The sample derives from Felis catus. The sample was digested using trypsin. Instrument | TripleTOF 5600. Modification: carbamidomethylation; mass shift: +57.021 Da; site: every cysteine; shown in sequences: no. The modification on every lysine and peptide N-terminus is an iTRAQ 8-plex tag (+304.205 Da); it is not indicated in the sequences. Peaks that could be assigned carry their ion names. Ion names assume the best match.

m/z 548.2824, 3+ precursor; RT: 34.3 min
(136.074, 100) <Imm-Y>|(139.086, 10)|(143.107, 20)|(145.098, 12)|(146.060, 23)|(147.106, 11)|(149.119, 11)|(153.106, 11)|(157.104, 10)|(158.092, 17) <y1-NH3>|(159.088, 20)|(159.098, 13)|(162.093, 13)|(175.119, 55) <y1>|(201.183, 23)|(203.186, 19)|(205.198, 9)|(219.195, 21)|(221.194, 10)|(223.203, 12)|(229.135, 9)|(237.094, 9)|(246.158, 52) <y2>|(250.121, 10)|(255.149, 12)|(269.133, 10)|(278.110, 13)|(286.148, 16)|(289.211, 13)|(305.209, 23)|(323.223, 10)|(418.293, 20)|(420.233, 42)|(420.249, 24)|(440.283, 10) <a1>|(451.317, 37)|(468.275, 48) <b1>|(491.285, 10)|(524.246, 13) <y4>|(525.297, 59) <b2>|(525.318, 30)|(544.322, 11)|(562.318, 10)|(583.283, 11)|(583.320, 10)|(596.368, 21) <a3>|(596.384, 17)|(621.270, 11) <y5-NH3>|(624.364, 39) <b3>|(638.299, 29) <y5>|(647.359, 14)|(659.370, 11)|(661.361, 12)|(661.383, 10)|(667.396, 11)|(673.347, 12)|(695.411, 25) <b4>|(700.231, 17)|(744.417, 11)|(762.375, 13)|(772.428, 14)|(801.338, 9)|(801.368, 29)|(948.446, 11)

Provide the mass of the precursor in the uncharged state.
1641.825 Da, the result of (m/z minus 1.00728) times 3.

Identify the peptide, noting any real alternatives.
YGVAFYNYDAR
Estimated confidence: near certain, 99%

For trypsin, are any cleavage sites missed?
Count: 0.

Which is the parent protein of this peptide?
Dedicator of cytokinesis 1 (DOCK1, A0ABI7X6X3), residues 13 to 23.